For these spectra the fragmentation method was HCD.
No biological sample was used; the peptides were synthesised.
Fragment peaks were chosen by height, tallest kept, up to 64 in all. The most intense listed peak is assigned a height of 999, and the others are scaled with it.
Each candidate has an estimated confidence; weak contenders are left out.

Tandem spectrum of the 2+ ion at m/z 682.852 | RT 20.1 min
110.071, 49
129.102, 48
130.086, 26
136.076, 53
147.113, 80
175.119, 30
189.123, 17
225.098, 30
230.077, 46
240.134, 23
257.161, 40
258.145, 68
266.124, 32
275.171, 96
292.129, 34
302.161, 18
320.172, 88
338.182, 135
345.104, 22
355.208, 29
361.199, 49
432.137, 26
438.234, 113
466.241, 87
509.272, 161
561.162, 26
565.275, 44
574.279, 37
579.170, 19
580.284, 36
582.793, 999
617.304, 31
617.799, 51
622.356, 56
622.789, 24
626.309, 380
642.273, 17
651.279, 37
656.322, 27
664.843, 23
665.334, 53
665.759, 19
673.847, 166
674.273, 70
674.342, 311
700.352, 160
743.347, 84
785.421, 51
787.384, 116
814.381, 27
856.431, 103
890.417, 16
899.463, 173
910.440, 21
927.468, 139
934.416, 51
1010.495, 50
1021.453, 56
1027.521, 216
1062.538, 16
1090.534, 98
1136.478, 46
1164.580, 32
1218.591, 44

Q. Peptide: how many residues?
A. Number of residues: 11.

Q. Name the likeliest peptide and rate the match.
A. ISHQNYIAYQK
Assignment confidence: 0.99

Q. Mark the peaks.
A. y_1+ = 147.113; y_2+ = 275.171; y_3+ = 438.234; y_4+ = 509.272; y_5+ = 622.356; y_6+ = 785.421; y_7+ = 899.463; y_8+ = 1027.521; y_9+ = 1164.580; y_9++ = 582.793; y_10++ = 626.309; b_3+ = 338.182; b_4+ = 466.241; b_5+ = 580.284; b_6+ = 743.347; b_7+ = 856.431; b_8+ = 927.468; b_9+ = 1090.534; b_10+ = 1218.591; y_1-H2O+ = 129.102; y_1-NH3+ = 130.086; y_2-H2O+ = 257.161; y_2-NH3+ = 258.145; y_8-NH3+ = 1010.495; y_9-NH3++ = 574.279; y_10-H2O++ = 617.304; y_10-NH3++ = 617.799; b_3-H2O+ = 320.172; b_8-NH3+ = 910.440; a_9+ = 1062.538; prec-H2O++ = 673.847; prec-NH3++ = 674.342; internal SH = 225.098; internal HQ = 266.124; internal YQ = 292.129; Imm-H = 110.071; Imm-Y = 136.076